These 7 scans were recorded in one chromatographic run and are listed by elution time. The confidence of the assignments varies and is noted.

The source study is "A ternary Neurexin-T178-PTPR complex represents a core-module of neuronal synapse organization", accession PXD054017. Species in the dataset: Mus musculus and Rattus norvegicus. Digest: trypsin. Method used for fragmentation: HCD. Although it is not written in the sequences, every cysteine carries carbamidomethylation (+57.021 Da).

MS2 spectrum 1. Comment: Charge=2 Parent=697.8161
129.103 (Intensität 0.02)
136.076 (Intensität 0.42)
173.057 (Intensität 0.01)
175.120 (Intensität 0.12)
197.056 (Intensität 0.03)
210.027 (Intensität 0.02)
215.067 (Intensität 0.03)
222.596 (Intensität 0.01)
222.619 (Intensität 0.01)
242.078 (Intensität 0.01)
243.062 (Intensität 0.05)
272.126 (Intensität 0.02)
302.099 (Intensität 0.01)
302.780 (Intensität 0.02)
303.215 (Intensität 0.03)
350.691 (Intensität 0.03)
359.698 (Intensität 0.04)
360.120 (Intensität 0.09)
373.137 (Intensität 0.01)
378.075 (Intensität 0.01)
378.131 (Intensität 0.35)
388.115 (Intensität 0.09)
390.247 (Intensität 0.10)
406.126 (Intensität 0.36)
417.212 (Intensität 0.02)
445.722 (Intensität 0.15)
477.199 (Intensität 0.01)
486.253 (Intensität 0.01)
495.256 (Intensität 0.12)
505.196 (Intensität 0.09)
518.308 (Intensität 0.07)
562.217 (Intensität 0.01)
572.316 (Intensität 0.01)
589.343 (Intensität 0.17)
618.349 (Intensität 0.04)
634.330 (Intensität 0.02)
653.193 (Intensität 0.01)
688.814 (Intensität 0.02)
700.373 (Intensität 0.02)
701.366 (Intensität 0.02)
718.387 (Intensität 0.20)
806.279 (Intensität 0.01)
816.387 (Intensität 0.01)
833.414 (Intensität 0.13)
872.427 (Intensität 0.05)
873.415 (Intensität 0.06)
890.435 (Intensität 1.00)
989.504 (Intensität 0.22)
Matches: unassigned

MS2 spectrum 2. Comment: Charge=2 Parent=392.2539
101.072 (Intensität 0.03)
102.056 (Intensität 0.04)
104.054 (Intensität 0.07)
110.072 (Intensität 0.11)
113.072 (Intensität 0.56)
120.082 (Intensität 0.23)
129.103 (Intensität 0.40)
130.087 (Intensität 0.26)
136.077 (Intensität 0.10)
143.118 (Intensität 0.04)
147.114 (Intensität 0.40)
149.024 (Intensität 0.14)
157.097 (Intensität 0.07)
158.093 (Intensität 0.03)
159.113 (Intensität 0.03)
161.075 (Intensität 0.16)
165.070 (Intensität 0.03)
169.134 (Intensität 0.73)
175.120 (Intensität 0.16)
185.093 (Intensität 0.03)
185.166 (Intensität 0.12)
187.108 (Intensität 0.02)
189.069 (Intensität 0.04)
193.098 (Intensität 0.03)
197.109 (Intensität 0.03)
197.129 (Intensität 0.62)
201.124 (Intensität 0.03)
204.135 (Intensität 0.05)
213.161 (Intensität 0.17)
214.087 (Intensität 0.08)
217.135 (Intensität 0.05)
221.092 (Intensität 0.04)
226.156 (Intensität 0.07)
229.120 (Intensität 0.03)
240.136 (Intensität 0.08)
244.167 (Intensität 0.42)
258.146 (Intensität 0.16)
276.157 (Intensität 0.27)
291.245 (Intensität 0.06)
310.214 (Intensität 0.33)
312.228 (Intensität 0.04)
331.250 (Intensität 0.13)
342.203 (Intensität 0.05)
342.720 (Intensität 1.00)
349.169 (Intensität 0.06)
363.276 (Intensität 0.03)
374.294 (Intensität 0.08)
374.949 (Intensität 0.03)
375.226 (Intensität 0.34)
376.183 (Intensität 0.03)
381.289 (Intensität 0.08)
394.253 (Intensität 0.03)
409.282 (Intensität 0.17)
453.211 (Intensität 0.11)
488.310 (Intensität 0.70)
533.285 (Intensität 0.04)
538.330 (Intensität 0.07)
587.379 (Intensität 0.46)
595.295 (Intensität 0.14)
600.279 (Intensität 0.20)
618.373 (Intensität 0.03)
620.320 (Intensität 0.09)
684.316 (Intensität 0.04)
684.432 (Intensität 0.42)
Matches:
- VPVIVEK (good)
Assigned peaks:
102.056 → imm(E)
129.103 → y1-H2O
130.087 → y1-NH3
147.114 → y1
169.134 → a2
185.166 → VI-CO internal
197.129 → b2
201.124 → VE-CO internal
213.161 → VI internal
229.120 → VE internal
258.146 → y2-H2O
276.157 → y2
310.214 → PVI internal
312.228 → VIV internal
342.203 → IVE internal
342.720 → y6++
375.226 → y3
381.289 → a4
409.282 → b4
488.310 → y4
538.330 → PVIVE internal
587.379 → y5
684.432 → y6

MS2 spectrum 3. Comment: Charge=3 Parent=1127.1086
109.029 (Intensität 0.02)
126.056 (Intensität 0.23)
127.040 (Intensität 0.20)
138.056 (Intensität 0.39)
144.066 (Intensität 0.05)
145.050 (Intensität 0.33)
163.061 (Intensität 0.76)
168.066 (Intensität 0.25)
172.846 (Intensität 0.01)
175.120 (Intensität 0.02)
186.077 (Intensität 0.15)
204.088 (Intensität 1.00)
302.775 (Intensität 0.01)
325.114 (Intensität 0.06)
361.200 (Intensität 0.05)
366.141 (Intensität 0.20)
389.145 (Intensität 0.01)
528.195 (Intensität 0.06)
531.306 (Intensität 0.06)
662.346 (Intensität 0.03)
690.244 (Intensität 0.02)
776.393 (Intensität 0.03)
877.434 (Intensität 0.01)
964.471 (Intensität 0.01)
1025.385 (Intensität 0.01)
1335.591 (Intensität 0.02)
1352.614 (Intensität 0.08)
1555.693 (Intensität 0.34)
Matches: no confident match

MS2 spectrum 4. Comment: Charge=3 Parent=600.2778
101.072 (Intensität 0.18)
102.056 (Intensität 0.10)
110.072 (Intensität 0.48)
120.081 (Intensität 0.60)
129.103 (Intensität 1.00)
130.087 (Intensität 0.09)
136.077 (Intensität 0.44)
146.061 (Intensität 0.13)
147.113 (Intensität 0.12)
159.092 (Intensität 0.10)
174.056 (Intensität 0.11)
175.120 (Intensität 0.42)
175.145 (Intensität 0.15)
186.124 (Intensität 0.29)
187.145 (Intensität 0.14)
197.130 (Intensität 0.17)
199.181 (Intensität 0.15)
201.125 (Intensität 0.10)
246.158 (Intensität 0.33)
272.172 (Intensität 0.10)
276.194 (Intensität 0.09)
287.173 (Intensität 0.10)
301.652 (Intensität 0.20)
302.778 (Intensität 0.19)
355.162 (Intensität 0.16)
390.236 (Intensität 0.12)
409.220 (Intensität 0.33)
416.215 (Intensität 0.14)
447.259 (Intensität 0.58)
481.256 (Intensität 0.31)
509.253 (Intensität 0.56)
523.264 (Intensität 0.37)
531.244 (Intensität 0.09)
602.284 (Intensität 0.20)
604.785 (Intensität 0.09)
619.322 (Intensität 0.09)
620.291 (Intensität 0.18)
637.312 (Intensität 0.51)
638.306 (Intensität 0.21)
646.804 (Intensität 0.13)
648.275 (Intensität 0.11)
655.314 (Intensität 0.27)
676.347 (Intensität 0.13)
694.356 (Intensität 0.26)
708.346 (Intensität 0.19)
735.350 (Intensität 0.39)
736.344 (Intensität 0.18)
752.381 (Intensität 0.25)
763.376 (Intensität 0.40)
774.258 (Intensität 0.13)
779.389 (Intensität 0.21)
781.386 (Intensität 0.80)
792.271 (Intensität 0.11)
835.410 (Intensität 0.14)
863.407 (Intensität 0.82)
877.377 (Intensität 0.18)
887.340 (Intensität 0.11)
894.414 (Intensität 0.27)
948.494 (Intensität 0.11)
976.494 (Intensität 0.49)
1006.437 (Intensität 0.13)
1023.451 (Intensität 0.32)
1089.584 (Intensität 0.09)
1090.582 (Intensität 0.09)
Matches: not identified

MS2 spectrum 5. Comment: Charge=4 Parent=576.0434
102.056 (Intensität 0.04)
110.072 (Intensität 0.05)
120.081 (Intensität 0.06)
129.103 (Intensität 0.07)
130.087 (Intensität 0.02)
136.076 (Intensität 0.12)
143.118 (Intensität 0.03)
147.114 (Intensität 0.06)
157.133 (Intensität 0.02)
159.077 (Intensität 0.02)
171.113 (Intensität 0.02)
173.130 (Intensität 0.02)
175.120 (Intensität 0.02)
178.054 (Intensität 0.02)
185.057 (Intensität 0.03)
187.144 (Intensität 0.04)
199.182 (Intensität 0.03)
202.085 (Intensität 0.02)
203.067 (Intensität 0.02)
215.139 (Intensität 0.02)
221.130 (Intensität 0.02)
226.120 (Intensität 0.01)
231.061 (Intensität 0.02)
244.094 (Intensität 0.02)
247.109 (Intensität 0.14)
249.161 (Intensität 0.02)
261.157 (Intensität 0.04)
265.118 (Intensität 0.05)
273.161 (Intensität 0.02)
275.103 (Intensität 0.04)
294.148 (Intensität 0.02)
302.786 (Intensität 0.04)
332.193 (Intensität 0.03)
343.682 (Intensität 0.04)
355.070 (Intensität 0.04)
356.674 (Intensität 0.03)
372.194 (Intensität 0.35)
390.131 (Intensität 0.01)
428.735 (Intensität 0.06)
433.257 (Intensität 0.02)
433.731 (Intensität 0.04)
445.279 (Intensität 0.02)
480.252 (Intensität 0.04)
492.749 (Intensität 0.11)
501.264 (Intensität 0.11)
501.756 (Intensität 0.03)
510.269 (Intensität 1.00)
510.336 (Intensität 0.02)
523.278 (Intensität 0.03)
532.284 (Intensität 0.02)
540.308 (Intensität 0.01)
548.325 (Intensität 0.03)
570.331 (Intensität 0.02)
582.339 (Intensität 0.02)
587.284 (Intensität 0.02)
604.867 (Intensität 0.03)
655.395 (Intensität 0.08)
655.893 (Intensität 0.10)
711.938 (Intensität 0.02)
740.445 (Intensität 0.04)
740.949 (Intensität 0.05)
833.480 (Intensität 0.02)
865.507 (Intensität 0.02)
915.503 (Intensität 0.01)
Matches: unassigned

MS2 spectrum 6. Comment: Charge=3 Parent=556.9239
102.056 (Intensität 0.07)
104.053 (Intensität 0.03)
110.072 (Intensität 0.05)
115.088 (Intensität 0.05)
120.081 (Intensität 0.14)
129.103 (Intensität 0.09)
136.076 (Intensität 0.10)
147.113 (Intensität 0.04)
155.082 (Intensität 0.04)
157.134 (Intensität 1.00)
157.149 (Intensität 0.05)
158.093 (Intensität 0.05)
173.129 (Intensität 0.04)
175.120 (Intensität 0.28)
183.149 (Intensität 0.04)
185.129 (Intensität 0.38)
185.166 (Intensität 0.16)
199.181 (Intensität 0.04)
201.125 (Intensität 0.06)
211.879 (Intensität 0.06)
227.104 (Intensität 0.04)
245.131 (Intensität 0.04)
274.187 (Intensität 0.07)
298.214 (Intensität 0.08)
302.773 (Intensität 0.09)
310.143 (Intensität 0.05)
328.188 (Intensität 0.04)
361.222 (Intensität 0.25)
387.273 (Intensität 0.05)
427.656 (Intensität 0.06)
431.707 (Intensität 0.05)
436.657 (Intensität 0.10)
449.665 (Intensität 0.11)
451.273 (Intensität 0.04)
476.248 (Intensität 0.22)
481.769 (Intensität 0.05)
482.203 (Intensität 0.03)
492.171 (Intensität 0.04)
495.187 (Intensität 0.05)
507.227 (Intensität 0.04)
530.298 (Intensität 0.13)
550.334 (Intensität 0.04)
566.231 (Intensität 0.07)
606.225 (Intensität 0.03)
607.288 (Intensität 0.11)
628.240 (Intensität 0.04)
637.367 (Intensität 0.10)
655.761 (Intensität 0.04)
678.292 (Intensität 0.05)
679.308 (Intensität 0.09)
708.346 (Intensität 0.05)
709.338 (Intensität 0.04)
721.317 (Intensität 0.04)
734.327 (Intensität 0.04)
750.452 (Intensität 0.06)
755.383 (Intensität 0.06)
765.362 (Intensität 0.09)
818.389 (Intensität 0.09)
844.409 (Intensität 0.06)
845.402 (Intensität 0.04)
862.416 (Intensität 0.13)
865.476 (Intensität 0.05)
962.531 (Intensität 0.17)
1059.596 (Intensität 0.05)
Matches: unassigned

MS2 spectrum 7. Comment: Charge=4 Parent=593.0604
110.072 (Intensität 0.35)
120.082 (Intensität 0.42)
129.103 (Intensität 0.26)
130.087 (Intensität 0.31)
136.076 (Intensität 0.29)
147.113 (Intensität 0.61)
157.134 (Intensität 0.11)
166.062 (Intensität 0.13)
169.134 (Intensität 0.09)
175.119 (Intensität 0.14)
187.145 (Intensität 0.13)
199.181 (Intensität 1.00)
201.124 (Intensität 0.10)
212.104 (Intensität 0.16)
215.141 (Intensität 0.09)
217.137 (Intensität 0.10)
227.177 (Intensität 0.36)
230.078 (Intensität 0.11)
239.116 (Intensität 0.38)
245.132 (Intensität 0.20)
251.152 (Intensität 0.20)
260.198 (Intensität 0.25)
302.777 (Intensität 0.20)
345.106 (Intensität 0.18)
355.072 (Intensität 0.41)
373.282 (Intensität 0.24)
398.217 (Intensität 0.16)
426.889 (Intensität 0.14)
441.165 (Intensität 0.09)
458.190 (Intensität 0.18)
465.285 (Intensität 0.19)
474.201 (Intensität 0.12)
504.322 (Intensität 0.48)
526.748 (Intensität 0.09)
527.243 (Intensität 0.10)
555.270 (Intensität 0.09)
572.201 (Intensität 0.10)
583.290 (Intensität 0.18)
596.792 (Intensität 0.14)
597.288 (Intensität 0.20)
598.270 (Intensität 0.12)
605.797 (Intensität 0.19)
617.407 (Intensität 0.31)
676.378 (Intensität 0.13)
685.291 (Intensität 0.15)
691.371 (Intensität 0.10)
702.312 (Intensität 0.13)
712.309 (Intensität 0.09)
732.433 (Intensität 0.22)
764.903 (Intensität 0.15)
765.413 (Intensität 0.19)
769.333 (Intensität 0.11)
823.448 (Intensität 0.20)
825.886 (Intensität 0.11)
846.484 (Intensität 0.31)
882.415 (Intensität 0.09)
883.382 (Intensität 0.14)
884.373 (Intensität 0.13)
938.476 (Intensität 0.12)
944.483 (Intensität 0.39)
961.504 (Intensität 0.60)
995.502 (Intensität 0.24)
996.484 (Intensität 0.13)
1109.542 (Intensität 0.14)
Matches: unknown